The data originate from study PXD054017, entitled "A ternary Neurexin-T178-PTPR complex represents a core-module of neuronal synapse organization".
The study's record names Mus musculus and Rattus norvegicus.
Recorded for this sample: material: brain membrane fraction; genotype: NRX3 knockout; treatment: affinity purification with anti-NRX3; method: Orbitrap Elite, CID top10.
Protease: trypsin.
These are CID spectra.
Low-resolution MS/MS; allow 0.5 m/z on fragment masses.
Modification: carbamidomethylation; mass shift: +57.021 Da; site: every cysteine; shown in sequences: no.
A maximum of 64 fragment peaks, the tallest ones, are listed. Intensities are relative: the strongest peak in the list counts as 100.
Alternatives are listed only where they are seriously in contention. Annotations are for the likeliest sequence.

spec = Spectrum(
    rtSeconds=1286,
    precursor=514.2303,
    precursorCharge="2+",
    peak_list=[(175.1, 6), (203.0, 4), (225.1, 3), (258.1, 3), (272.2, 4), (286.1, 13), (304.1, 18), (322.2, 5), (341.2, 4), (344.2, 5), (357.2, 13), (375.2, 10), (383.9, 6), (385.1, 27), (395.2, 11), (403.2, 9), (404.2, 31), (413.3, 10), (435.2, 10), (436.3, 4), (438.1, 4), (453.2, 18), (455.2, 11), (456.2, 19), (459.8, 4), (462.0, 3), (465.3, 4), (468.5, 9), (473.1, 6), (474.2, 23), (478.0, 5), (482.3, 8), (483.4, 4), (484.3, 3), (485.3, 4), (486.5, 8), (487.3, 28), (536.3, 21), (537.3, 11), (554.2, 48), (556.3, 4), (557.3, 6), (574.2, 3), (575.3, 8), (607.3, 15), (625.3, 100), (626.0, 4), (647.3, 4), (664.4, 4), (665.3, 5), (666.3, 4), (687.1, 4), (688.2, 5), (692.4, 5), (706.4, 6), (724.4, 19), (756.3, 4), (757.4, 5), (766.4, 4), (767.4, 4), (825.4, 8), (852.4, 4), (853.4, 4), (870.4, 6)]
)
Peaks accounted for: b2 at 203.0 | b3-H2O at 286.1 | b3 at 304.1 | y2 at 322.2 | a4 at 375.2 | b4-H2O at 385.1 | b4 at 403.2 | y7-H2O^2+ at 404.2 | y7^2+ at 413.3 | y3-H2O at 435.2 | y3 at 453.2 | b5-H2O at 456.2 | b5 at 474.2 | y4-H2O at 536.3 | y4 at 554.2 | b6-H2O at 557.3 | b6 at 575.3 | y5-H2O at 607.3 | y5 at 625.3 | b7-H2O at 688.2 | y6 at 724.4 | b8 at 853.4
Proposed peptides:
1. SDTVATMM[+15.9949]R	very high, 98%
Modified residues: oxidation on M8 | Elemental formula: C39H70N12O16S2 | Bond coverage: 7 of 8 | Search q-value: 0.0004 | Precursor neutral mass: 1026.446 Da | Order not shown by the fragments: S1-D2